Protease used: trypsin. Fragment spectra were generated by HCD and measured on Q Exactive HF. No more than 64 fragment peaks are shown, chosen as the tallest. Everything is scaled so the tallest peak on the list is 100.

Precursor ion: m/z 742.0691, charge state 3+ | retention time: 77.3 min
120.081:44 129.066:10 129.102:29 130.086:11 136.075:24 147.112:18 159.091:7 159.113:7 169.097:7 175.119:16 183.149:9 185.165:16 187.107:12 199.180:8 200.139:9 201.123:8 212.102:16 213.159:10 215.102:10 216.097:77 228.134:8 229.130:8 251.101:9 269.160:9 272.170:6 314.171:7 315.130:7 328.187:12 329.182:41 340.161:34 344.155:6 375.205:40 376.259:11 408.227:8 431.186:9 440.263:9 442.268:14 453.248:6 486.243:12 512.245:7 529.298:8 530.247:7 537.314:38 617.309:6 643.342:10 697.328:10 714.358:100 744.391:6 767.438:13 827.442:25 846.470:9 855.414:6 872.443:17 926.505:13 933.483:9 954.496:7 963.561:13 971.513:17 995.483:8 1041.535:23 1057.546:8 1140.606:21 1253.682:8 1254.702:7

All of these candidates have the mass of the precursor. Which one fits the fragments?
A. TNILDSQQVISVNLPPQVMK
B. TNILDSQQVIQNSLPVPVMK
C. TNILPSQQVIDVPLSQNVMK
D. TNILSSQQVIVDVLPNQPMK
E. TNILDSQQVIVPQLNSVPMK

Candidate D: TNILSSQQVIVDVLPNQPMK. Totals of matched b and y ions: 5 for A, 4 for B, 4 for C, 16 for D and 5 for E.

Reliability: confident
Matched peaks:
- 147.112: y1
- 375.205: y3
- 617.309: y5
- 714.358: y6
- 827.442: y7
- 926.505: y8
- 1041.535: y9
- 1140.606: y10
- 1253.682: y11
- 216.097: b2
- 329.182: b3
- 442.268: b4
- 529.298: b5
- 744.391: b7
- 872.443: b8
- 971.513: b9
- 129.102: y1-H2O
- 130.086: y1-NH3
- 697.328: y6-NH3
- 855.414: b8-NH3
- 954.496: b9-NH3
- 185.165: VI-CO internal
- 187.107: VD-CO internal
- 200.139: NI-CO internal
- 201.123: LS internal
- 212.102: PN internal
- 213.159: VI internal
- 215.102: VD internal
- 228.134: NI internal
- 314.171: VDV internal
- 328.187: IVD internal
- 340.161: PNQ internal
- 344.155: SQQ internal
- 431.186: SSQQ internal
- 453.248: LPNQ internal